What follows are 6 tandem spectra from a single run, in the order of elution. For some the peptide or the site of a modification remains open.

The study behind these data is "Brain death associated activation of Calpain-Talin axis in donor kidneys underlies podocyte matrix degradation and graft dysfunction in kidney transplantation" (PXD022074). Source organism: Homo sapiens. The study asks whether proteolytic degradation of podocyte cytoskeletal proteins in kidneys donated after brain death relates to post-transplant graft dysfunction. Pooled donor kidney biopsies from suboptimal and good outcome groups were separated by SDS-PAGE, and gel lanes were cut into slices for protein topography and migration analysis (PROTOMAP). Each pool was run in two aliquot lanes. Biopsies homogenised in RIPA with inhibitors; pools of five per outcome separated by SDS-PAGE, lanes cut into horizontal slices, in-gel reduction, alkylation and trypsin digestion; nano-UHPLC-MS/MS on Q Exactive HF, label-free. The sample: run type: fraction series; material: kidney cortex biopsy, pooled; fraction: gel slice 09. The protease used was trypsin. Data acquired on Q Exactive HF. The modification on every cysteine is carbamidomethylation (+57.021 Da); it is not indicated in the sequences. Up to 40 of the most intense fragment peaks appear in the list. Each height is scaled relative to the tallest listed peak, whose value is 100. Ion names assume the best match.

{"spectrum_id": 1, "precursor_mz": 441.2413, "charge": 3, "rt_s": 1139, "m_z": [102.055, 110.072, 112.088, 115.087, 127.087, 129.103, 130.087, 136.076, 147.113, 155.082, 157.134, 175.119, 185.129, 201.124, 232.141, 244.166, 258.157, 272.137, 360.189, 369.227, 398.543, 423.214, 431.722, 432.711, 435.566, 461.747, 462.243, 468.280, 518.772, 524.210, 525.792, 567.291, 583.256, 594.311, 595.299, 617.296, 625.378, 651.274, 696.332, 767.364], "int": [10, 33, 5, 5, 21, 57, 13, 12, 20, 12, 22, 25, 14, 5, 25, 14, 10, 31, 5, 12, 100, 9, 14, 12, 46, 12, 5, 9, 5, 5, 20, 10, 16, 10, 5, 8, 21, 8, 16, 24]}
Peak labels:
147.113 y1+ +K
244.166 y2+ +P
625.378 y5+ +PQR
468.280 y8++ +RGP
525.792 y9++ +D
272.137 b2+ +RD
129.103 y1-H2O+
130.087 y1-NH3+
583.256 b5-NH3+
435.566 precursor-NH3+++
112.088 imm(R-NH3)
Suggested sequence: RDDRGPPQRPK
Probability: 99%
Formula: C54H92N22O17; Calculated mass: 1320.7011 Da; Error: +0.7 ppm; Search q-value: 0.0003

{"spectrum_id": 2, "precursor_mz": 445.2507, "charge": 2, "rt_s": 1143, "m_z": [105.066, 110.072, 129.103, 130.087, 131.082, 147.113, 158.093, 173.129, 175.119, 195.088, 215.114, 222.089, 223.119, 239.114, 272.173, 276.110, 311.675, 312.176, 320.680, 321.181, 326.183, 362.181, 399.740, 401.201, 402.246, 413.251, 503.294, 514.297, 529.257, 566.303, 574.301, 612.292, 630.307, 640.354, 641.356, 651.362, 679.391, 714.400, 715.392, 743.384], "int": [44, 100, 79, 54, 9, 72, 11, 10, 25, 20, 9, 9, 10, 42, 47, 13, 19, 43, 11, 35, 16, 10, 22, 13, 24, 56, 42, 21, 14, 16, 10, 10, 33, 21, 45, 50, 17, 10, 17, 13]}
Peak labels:
147.113 y1+ +K
401.201 b3+ +M[Oxidation]RP
529.257 b4+ +Q
630.307 b5+ +T
743.384 b6+ +L
129.103 y1-H2O+
130.087 y1-NH3+
566.303 b5-CH4SO+
612.292 b5-H2O+
679.391 b6-CH4SO+
715.392 a6+
413.251 precursor-CH4SO++
Suggested sequence: M[Oxidation]RPQTLK
Probability: 75%
Not ruled out: other - 25%

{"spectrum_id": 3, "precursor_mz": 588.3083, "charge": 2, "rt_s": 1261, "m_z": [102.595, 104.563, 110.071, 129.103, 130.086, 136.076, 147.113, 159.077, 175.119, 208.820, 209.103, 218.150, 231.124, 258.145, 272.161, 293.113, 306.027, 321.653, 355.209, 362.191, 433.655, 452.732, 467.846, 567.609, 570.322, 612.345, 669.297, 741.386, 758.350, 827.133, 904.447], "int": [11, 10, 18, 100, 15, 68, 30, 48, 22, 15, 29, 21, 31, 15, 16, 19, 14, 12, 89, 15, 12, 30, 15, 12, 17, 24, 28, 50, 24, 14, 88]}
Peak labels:
147.113 y1+ +K
218.150 y2+ +A
355.209 y3+ +H
612.345 y5+ +EK
741.386 y6+ +E
904.447 y7+ +Y
452.732 y7++
159.077 b2+ +TG
272.161 b3+ +I
129.103 y1-H2O+
130.086 y1-NH3+
362.191 y6-H2O++
209.103 int. HA
258.145 int. EK
293.113 int. YE
110.071 imm(H)
136.076 imm(Y)
Suggested sequence: TGIYEEKHAK
Probability: 99%
Formula: C52H82N14O17; Calculated mass: 1174.5982 Da; Error: +3.2 ppm; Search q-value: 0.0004

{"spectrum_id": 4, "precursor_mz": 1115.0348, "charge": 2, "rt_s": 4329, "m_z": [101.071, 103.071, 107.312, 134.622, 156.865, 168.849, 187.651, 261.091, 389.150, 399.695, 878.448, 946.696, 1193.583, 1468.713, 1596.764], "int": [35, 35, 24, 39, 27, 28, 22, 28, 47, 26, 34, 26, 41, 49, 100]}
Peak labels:
878.448 y8+
1193.583 y11+ +SDL
1468.713 y13+ +FQ
1596.764 y15+ +GA
261.091 b2+ +ME
389.150 b3+ +Q
101.071 imm(Q)
Suggested sequence: MEQMLGAFQSDLSSISSEIR
Probability: 90%
Formula: C93H153N25O34S2; Calculated mass: 2228.0453 Da; Error: +4.4 ppm; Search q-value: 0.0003

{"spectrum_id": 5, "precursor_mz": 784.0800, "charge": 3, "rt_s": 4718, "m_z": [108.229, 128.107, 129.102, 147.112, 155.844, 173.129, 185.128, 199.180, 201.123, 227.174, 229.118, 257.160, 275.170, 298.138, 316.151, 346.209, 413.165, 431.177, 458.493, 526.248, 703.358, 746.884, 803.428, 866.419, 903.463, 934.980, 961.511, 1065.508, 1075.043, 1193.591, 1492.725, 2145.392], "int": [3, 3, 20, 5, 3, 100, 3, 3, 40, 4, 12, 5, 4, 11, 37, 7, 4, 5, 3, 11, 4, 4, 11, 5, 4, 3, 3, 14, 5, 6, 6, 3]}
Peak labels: none made
Suggested sequence: unknown

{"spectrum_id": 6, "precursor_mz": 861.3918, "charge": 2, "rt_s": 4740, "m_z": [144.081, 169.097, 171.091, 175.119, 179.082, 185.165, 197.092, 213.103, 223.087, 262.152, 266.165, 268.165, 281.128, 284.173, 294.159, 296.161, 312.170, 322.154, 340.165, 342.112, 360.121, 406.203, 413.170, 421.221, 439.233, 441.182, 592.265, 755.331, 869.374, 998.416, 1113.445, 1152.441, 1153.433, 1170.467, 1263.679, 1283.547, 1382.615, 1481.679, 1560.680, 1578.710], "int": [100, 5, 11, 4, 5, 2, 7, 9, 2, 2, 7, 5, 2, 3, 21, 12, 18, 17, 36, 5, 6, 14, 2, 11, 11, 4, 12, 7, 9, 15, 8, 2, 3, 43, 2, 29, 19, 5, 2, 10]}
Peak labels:
175.119 y1+ +R
262.152 y2+ +S
592.265 b5+
Suggested sequence: KENYGSITSMGYESR
Probability: 35%
Not ruled out: other - 65%